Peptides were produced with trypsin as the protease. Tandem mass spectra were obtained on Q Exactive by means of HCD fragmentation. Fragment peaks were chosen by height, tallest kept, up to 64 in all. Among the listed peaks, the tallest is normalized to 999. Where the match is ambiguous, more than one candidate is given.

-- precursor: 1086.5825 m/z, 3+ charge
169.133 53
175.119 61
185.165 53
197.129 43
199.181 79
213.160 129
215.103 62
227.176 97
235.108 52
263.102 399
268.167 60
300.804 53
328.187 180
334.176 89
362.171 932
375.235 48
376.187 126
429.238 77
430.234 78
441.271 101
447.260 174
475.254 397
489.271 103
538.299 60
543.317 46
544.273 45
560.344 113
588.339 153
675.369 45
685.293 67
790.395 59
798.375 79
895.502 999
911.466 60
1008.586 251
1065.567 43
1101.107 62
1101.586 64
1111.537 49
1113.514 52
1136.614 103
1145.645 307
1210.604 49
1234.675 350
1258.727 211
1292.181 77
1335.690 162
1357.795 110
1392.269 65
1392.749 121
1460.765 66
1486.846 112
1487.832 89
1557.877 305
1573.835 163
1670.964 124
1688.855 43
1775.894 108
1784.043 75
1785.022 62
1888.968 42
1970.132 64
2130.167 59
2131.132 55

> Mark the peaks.
y1 175.12 | y3 375.24 | y4 538.30 | y7 895.50 | y8 1008.59 | y9 1145.65 | y10 1258.73 | y11 1357.80 | y12 1486.85 | y13 1557.88 | y14 1670.96 | y15 1784.04 | y18++ 1065.57 | y20++ 1136.61 | y22++ 1234.68 | y23++ 1292.18 | y24++ 1335.69 | b2 263.10 | b3 362.17 | b4 475.25 | b5 588.34 | b6 675.37 | b7 790.40 | a2 235.11 | a3 334.18 | a4 447.26 | a5 560.34 | int. PV-CO 169.13 | int. VL-CO 185.17 | int. PV 197.13 | int. LL-CO 199.18 | int. VL 213.16 | int. DV 215.10 | int. LL 227.18 | int. PVA 268.17 | int. DVL 328.19 | int. DVLL 441.27

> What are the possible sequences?
FDVLLSDPVAAC[+57.0215]GELIAEVLHIPFLYSLR
Conf.: 99%

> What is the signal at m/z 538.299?
The peak at m/z 538.299 is the ion y4, which here means the last 4 residues (YSLR), charge 1+.

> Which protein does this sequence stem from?
UDP-glucuronosyltransferase 2B17 (Ugt2b17, P08542), residues 146 to 174 (shared; other genes: 4).

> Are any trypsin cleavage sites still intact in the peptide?
The peptide contains none.

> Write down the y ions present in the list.
y1, y3, y4, y7, y8, y9, y10, y11, y12, y13, y14, y15, y18, y20, y22, y23 and y24.